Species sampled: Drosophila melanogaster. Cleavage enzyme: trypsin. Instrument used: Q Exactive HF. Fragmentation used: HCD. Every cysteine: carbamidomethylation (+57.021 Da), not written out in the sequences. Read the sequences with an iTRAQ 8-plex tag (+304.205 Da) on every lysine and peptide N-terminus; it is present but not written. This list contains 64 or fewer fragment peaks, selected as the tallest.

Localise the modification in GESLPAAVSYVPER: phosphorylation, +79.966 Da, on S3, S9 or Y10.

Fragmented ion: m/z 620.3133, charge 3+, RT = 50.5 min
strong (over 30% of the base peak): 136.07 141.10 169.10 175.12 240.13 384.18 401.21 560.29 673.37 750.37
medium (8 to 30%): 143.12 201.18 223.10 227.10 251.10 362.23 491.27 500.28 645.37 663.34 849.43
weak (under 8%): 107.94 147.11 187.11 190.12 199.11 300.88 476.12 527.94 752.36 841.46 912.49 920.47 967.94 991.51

The site of modification is S3; the peptide is GES(+79.97)LPAAVSYVPER. A modification at S3 accounts for y6 at 750.37, y7 at 849.43 and y8 at 920.47, whereas one at S9 does not. S3 fits y5 at 663.34, y6 at 750.37 and y7 at 849.43; the alternative, Y10, fails to.

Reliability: 0.99
Fragment annotation:
y1 175.12
y3 401.21
y4 500.28
y5 663.34
y6 750.37
y7 849.43
y8 920.47
y9 991.51
b1 362.23
b2 491.27
y3-NH3 384.18
b3-H3PO4 560.29
b4-H3PO4 673.37
b6-H3PO4 841.46
b7-H3PO4 912.49
internal PA-CO 141.10
internal PA 169.10
internal VS 187.11
internal PE-CO 199.11
internal SY-CO 223.10
internal PE 227.10
internal PAA 240.13
internal SY 251.10
immonium Y 136.07